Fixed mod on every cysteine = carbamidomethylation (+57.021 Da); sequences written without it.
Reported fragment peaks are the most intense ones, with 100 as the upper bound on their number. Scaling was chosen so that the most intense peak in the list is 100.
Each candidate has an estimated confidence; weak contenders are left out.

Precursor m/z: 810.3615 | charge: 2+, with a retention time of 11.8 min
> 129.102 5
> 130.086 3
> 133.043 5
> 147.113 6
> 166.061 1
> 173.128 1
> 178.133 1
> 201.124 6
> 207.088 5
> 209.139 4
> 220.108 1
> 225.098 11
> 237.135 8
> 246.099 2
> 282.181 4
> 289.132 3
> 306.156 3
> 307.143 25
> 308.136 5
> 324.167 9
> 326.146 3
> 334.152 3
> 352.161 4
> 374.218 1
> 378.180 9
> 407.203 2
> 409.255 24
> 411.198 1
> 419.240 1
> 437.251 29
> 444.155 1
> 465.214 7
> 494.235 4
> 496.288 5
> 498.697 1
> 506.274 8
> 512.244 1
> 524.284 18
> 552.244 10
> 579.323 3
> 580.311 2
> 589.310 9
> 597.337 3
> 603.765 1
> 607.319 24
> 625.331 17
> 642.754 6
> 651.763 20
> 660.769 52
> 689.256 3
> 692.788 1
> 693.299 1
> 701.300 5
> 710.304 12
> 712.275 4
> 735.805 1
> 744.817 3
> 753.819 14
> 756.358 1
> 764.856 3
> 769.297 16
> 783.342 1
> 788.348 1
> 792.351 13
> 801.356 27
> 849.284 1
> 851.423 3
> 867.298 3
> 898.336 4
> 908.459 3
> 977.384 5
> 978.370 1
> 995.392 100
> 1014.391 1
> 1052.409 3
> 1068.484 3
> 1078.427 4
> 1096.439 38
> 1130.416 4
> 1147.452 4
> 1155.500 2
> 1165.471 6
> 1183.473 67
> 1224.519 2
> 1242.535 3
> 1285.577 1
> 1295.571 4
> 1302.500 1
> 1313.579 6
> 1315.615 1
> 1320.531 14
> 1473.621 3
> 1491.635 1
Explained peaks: {"147.113": "y1", "307.143": "y2", "378.180": "y3", "465.214": "y4", "552.244": "y5", "712.275": "y6", "769.297": "y7", "898.336": "y8", "995.392": "y9", "1096.439": "y10", "1183.473": "y11", "1320.531": "y12", "660.769": "y12++", "710.304": "y13++", "753.819": "y14++", "201.124": "b2", "437.251": "b4", "524.284": "b5", "625.331": "b6", "851.423": "b8", "1068.484": "b10", "1155.500": "b11", "1242.535": "b12", "1313.579": "b13", "1473.621": "b14", "129.102": "y1-H2O", "130.086": "y1-NH3", "289.132": "y2-H2O", "977.384": "y9-H2O", "978.370": "y9-NH3", "1078.427": "y10-H2O", "1165.471": "y11-H2O", "651.763": "y12-H2O++", "701.300": "y13-H2O++", "744.817": "y14-H2O++", "282.181": "b3-H2O", "419.240": "b4-H2O", "506.274": "b5-H2O", "607.319": "b6-H2O", "1295.571": "b13-H2O", "173.128": "a2", "409.255": "a4", "496.288": "a5", "597.337": "a6", "1285.577": "a13", "801.356": "prec-H2O++", "207.088": "internal HS-H2O", "209.139": "internal VH-CO", "225.098": "internal HS", "237.135": "internal VH", "306.156": "internal SVH-H2O", "308.136": "internal HST-H2O", "324.167": "internal SVH", "326.146": "internal HST", "411.198": "internal SVHS", "444.155": "internal PEGC", "133.043": "imm C(cam)"}
Hits:
1. ISVHSTPEGCSSACK (prob. 99%)
PTMs: only the fixed ones
Chemical formula: C64H106N20O25S2
Monoisotopic mass: 1618.7079 Da
Mass error: +0.3 ppm
Share of listed intensity explained: 88%
Backbone bonds with an ion: 14 of 14
Neutral mass: 1618.708 Da

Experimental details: Biological source: Homo sapiens. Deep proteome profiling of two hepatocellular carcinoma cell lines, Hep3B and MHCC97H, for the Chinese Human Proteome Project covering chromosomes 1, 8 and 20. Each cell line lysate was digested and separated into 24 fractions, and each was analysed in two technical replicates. Recorded for this sample: run type: fraction series; strain: Hep3B; material: cells; health: hepatocellular carcinoma; method: Q Exactive, data-dependent LC-MS/MS; fraction: fraction 22. MS/MS fragmentation: HCD.